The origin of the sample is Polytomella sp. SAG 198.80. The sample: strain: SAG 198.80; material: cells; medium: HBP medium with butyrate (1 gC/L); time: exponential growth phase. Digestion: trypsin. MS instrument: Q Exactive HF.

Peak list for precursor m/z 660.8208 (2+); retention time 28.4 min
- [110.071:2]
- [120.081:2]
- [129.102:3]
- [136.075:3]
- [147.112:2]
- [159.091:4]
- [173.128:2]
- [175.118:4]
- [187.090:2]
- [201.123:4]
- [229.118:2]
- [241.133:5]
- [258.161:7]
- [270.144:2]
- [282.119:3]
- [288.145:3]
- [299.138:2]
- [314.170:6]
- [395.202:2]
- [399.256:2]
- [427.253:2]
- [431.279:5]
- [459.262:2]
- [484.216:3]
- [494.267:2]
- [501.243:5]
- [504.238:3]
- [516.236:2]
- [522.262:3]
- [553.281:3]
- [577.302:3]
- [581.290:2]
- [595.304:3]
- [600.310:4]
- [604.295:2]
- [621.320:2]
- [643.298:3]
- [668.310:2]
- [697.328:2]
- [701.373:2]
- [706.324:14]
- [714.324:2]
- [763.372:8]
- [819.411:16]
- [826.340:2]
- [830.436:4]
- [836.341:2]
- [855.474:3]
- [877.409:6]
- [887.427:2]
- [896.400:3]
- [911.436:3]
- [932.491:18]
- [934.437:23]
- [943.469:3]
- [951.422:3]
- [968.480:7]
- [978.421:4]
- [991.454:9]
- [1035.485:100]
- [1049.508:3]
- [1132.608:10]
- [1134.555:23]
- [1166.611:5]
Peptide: WVTGNYVYYR
Confidence: high
Lower-ranked matches: none in contention
Formula: C64H85N15O16 | Calculated monoisotopic mass: 1319.6299 Da | Share of listed intensity explained: 51% | Backbone bonds with an ion: 8 of 9 | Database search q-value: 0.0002 | Source protein: CREG-like beta-barrel domain-containing protein (PPAR00522_LOCUS5448, A0A7S0YCM5) | Protein positions: 237-246 | Order not fixed by the main ion series: none
Interpreted peaks:
Y immonium 136.075
W immonium 159.091
int(VT-CO) 173.128
y1 175.118
int(VT) 201.123
a2 258.161
y3-NH3 484.216
y3 501.243
y4 600.310
y5 763.372
y6 877.409
y7 934.437
y8 1035.485
y9 1134.555
Probable second peptide in the scan: SGHIVTWVC[Carbamidomethyl]DPMHGNTETVNNFK, charge 4, m/z 661.55; its peaks: y1 147.112, b3 282.119, b4 395.202, b5 494.267, y4 522.262